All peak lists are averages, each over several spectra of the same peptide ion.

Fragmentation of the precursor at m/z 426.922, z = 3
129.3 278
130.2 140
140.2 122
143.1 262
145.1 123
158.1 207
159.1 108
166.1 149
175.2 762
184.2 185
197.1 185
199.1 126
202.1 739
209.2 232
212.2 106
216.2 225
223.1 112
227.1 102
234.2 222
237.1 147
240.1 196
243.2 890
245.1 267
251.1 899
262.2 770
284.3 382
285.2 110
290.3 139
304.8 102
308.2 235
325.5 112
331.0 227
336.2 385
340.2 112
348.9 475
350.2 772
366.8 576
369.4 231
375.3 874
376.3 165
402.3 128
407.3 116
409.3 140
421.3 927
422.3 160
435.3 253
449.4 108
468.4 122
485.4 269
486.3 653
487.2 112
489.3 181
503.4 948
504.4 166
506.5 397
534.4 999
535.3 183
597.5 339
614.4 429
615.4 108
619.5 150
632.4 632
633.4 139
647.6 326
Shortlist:
1) LHVALLEQLSR: secure
Mods: none
Monoisotopic mass: 1277.7456 Da
Share of listed intensity explained: 45%
Residues the ladder does not order: L1-H2
Assignments: {"158.1": "y1-NH3", "175.2": "y1", "245.1": "y2-NH3", "251.1": "b2", "262.2": "y2", "350.2": "b3", "375.3": "y3", "376.3": "y3 iso1", "421.3": "b4", "422.3": "b4 iso1", "485.4": "y4-H2O", "503.4": "y4", "504.4": "y4 iso1", "534.4": "b5", "535.3": "b5 iso1", "632.4": "y5", "633.4": "y5 iso1"}

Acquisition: The sample was obtained from Zea mays. Peptide fragmentation: HCD. The fragment scans are low resolution (about ±0.5 m/z).